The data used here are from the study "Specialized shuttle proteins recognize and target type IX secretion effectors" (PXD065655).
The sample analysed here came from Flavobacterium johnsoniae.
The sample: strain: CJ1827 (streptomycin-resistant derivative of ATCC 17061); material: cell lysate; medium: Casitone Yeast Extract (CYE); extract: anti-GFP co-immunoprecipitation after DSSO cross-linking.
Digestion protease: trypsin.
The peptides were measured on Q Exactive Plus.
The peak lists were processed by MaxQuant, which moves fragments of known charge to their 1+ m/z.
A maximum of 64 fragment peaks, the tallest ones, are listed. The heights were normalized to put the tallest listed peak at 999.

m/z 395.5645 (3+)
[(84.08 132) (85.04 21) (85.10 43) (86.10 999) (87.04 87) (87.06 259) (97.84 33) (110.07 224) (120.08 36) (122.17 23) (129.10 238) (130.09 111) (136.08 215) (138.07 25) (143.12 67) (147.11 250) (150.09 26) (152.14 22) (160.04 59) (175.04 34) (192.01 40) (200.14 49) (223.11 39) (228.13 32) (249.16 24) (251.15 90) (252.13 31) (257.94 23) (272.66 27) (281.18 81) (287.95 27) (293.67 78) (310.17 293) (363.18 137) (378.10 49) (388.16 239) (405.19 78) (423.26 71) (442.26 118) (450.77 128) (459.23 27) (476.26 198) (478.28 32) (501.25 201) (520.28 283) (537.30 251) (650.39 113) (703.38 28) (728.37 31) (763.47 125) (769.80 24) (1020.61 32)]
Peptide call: NGIHIINLYK
P(correct): 99%
Molecular formula: C55H89N15O14
Calculated mass: 1183.6713 Da
Precursor error: +0.3 ppm
Explained intensity: 69%
Bonds covered: 7 of 9
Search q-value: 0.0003
Source protein: Small ribosomal subunit protein uS2 (rpsB, A5FJG9)
Peak annotations: 84.08 Imm-K-NH3 | 86.10 Imm-L/I | 87.06 a1+ | 110.07 Imm-H | 129.10 y1-H2O+ | 130.09 y1-NH3+ | 136.08 Imm-Y | 147.11 y1+ | 200.14 int. IN-CO | 228.13 int. IN | 251.15 int. IH | 310.17 y2+ | 405.19 b4-NH3+ | 423.26 y3+ | 442.26 y7-NH3++ | 450.77 y7++ | 478.28 int. HIIN | 520.28 y4-NH3+ | 537.30 y4+ | 650.39 y5+ | 763.47 y6+